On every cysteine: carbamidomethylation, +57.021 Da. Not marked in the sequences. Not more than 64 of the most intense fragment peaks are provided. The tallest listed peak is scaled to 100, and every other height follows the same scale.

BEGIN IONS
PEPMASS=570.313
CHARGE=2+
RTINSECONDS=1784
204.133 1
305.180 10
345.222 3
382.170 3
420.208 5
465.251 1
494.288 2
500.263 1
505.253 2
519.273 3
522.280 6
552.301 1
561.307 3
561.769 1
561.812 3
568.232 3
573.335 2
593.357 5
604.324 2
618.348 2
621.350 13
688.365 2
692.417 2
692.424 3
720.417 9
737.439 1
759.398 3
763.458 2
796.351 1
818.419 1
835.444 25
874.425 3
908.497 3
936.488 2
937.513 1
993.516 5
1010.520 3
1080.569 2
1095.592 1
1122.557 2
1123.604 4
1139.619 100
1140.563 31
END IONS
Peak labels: {"204.133": "y2", "305.180": "y3", "420.208": "y4", "519.273": "y5", "618.348": "y6", "522.280": "b4", "621.350": "b5", "720.417": "b6", "835.444": "b7", "936.488": "b8", "993.516": "b9", "505.253": "b4-NH3", "604.324": "b5-NH3", "818.419": "b7-NH3", "494.288": "a4", "593.357": "a5", "692.424": "a6", "908.497": "a8", "561.307": "parent-H2O++", "1139.619": "parent", "465.251": "internal-FFAV", "561.812": "parent-H2O++ M+1"}
Candidates: {"RFFAVVDTGK": 0.99}
Modifications: none | Theoretical neutral mass: 1138.6135 Da | Matched intensity: 73% | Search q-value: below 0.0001 | Organism: Caulobacter vibrioides | Order not fixed by the main ion series: R1-A4

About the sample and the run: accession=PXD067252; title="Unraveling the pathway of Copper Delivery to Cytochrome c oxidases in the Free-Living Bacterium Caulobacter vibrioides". The biological material was derived from Caulobacter vibrioides NA1000. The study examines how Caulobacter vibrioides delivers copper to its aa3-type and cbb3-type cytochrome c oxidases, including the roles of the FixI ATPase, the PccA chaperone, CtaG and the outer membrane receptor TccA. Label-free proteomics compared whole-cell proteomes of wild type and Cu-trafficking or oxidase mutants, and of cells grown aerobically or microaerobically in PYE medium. Conditions of this sample: strain: NA1000; material: whole cells. The sample was digested using trypsin. Source instrument: timsTOF Pro.